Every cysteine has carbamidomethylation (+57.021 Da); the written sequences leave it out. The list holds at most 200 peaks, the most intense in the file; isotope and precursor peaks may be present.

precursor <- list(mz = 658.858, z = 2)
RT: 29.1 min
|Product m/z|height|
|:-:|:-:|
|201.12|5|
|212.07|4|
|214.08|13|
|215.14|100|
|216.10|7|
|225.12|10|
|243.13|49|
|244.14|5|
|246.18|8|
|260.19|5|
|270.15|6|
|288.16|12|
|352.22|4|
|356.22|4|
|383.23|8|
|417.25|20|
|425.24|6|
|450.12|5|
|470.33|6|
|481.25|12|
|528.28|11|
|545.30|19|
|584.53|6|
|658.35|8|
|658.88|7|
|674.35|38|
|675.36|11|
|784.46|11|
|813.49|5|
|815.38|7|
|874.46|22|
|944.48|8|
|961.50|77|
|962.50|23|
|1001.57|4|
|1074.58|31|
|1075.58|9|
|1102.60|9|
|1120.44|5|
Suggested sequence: EIISK[+72.0211]EQGNVK (fair)
Observed mass: 1315.701 Da
Fragment annotation:
- 246.18: y2
- 417.25: y4
- 545.30: y5
- 674.35: y6
- 874.46: y7
- 961.50: y8
- 481.25: y8²⁺
- 1074.58: y9
- 243.13: b2
- 356.22: b3
- 528.28: y5-NH3
- 944.48: y8-NH3
- 225.12: b2-H2O
- 425.24: b4-H2O
- 215.14: a2
- 201.12: int IS
- 270.15: int SK[+72.0211]-H2O
- 288.16: int SK[+72.0211]
- 244.14: b2 iso1
- 962.50: y8 iso1
- 1075.58: y9 iso1

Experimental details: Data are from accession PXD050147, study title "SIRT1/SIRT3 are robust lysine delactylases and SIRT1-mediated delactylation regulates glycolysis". The sample was taken from Homo sapiens. Conditions of this sample: strain: HepG2; material: cells; health: hepatoblastoma; genotype: SIRT1 knockout; extract: lysine lactylation peptide enrichment (pan anti-Kla). The protease here was trypsin. Data were collected with HCD fragmentation on Q Exactive HF.